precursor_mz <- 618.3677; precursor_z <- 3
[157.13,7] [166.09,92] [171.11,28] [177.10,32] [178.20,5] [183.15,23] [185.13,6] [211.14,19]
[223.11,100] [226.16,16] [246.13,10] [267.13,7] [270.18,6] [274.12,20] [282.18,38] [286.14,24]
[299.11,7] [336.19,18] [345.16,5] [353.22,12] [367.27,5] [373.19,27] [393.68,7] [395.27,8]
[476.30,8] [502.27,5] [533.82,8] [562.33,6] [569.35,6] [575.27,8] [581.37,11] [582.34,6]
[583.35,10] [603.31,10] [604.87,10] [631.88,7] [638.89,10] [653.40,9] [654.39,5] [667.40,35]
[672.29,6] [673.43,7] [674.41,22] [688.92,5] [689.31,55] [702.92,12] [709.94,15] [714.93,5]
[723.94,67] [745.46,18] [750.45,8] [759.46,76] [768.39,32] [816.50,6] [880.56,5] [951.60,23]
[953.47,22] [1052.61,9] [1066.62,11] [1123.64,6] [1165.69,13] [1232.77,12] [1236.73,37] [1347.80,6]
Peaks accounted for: 157.13 int. IA-CO; 166.09 y1; 171.11 b2; 183.15 int. PL-CO; 185.13 int. IA; 211.14 int. PL; 223.11 y2; 226.16 int. PK; 270.18 int. GVI; 282.18 int. IAP; 286.14 b3; 336.19 y3; 353.22 int. APLA; 395.27 int. IAPL; 583.35 b12++; 667.40 b14++; 714.93 b15-H2O++; 723.94 b15++; 750.45 b16-H2O++; 759.46 b16++; 1052.61 b11; 1165.69 b12; 1236.73 b13
Hits:
1. AVDPKKGTVGVIAPLAIGF, probability 99%
Formula: C87H145N21O23 | Observed mass: 1852.081 Da

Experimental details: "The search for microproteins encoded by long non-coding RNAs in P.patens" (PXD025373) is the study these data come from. Organism of origin: Physcomitrium patens. Peptidomic mass spectrometry of the moss Physcomitrella patens was used to validate translation of small open reading frames predicted in long non-coding RNAs. Conditions of this sample: material: gametophore; extract: endogenous peptides. Data were acquired on peptides that had not been treated with a protease. How were the spectra acquired? On Q Exactive HF, using HCD.